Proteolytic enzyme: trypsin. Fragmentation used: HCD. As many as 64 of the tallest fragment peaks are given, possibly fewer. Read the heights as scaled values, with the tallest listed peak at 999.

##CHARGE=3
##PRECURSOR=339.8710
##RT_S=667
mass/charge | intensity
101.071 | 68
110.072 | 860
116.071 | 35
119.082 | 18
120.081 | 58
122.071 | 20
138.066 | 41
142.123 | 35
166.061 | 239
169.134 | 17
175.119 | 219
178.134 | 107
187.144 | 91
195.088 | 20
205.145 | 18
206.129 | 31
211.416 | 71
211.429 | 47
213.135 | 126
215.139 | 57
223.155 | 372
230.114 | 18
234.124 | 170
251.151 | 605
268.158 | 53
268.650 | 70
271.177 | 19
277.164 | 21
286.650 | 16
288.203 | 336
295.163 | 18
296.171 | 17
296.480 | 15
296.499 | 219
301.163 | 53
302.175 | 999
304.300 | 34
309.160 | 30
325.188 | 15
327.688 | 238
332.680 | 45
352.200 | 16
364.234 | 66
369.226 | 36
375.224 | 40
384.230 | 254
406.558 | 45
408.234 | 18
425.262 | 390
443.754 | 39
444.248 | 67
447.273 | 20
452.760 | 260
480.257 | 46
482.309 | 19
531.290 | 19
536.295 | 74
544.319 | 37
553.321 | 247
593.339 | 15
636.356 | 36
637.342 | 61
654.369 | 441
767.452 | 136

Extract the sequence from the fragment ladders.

Precursor m/z 339.8710 at 3+ works out to 1016.591 Da neutral mass.

y ladder, read from the C-terminal end, beginning with water plus a proton (19.018):
y1 175.119: +156.101 = R
y2 288.203: +113.084 = L/I
y3 425.262: +137.059 = H
y4 553.321: +128.059 = Q
y5 654.369: +101.048 = T
y6 767.452: +113.083 = L/I
The last y ion falls 250.15 short of MH+, which corresponds to tentatively H + L/I, order unknown

Stepping through the b ions from the N-terminus, beginning from a proton (1.007):
b2 251.151: +250.144 = tentatively H + L/I, order unknown
b3 364.234: +113.083 = L/I
b5 593.339: +229.105 = tentatively Q + T, order unknown
From the last b ion up to MH+ less water: 406.25 = a gap of unknown composition

From these steps alone: [250.144 Da]LTQHLR. I and L are not distinguished.

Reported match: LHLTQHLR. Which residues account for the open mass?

LH accounts for the 250.144 gap (calc. 250.143).
The whole peptide comes to 1016.588 Da, against 1016.591 measured.

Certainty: 98%
Interpreted peaks: 101.07 immonium Q | 110.07 immonium H | 175.12 y1 | 187.14 internal-LT-CO | 213.14 y3++ | 215.14 internal-LT | 223.16 a2 | 230.11 internal-TQ | 251.15 b2 | 268.65 y4-NH3++ | 271.18 y2-NH3 | 277.16 y4++ | 288.20 y2 | 302.18 y7+++ | 327.69 y5++ | 352.20 internal-HLT | 364.23 b3 | 375.22 y6-H2O++ | 384.23 y6++ | 408.23 y3-NH3 | 425.26 y3 | 443.75 y7-H2O++ | 444.25 y7-NH3++ | 447.27 b4-H2O | 452.76 y7++ | 480.26 internal-HLTQ | 536.30 y4-NH3 | 553.32 y4 | 593.34 b5 | 636.36 y5-H2O | 637.34 y5-NH3 | 654.37 y5 | 767.45 y6